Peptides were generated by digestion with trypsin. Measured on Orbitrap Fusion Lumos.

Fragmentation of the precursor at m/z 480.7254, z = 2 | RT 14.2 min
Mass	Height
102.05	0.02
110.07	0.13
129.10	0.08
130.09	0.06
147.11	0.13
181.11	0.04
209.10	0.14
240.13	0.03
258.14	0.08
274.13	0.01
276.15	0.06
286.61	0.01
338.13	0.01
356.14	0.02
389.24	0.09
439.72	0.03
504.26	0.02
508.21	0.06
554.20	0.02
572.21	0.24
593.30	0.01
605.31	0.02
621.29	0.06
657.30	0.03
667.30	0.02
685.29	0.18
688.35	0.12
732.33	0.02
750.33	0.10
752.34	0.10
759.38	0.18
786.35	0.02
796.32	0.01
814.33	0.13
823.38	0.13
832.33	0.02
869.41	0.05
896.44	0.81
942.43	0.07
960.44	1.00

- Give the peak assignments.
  {"y1 +K": 147.11, "y2 +E": 276.15, "y3 +I": 389.24, "y4 +D": 504.26, "y5 +T": 605.31, "y6 +M(ox)": 752.34, "y7 +A": 823.38, "b2 +HA": 209.10, "b3 +M(ox)": 356.14, "b5 +TD": 572.21, "b5²⁺": 286.61, "b6 +I": 685.29, "b7 +E": 814.33, "y1-H2O": 129.10, "y1-NH3": 130.09, "y2-H2O": 258.14, "y6-CH4SO": 688.35, "b3-H2O": 338.13, "b5-CH4SO": 508.21, "b5-H2O": 554.20, "b6-CH4SO": 621.29, "b7-CH4SO": 750.33, "b7-H2O": 796.32, "a2": 181.11, "a6": 657.30, "prec": 960.44, "imm(E)": 102.05, "imm(H)": 110.07}

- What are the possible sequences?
  HAM(ox)TDIEK
Certainty: 0.99

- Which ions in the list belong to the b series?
  b2, b3, b5, b6 and b7.

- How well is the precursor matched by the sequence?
  Against the calculated m/z of 480.7264, the error is -2.1 ppm.

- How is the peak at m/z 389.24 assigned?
  The peak at m/z 389.24 belongs to y3, i.e. the last 3 residues (IEK), charge 1+.